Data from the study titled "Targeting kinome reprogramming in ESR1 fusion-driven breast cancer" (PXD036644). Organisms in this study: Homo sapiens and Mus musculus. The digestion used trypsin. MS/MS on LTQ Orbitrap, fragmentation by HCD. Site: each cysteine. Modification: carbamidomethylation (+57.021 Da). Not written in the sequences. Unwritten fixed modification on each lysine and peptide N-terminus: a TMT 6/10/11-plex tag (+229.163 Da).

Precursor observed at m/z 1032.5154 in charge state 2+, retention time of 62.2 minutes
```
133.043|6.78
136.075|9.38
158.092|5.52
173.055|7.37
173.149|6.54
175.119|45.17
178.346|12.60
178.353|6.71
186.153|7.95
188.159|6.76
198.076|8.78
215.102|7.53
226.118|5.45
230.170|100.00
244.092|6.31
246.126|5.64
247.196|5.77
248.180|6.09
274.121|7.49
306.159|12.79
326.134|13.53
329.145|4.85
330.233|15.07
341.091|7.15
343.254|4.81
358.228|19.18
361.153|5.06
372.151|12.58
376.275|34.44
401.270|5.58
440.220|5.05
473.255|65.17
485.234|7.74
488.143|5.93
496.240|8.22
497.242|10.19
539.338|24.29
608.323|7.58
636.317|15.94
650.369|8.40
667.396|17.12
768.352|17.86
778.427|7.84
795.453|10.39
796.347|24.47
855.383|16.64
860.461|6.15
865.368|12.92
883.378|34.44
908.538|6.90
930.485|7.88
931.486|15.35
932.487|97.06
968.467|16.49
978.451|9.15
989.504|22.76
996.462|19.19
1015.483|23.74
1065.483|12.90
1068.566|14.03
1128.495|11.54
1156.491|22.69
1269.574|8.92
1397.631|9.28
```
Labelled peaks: 376.275 [y1 +K] | 539.338 [y2 +Y] | 667.396 [y3 +Q] | 795.453 [y4 +Q] | 908.538 [y5 +L] | 1068.566 [y6 +C] | 358.228 [b1 +Q] | 473.255 [b2 +D] | 636.317 [b3 +Y] | 796.347 [b4 +C] | 883.378 [b5 +S] | 996.462 [b6 +I] | 1156.491 [b7 +C] | 1269.574 [b8 +L] | 1397.631 [b9 +Q] | 650.369 [y3-NH3] | 778.427 [y4-NH3] | 865.368 [b5-H2O] | 978.451 [b6-H2O] | 330.233 [a1] | 608.323 [a3] | 768.352 [a4] | 855.383 [a5] | 968.467 [a6] | 1128.495 [a7] | 361.153 [int CSI] | 133.043 [immonium C(cam)] | 136.075 [immonium Y] | 230.170 [intact tag]
Ranked matches: {"QDYCSICLQQYK": "99%"}
Mods: only the fixed ones
Molecular formula: C84[13C]8H144N20[15N]2O27S2
Monoisotopic mass: 2063.0222 Da
Error: -2.9 ppm
Intensity explained: 57%
Bond coverage: 11 of 11
Measured neutral mass: 2063.016 Da
Stretches of unproven order: none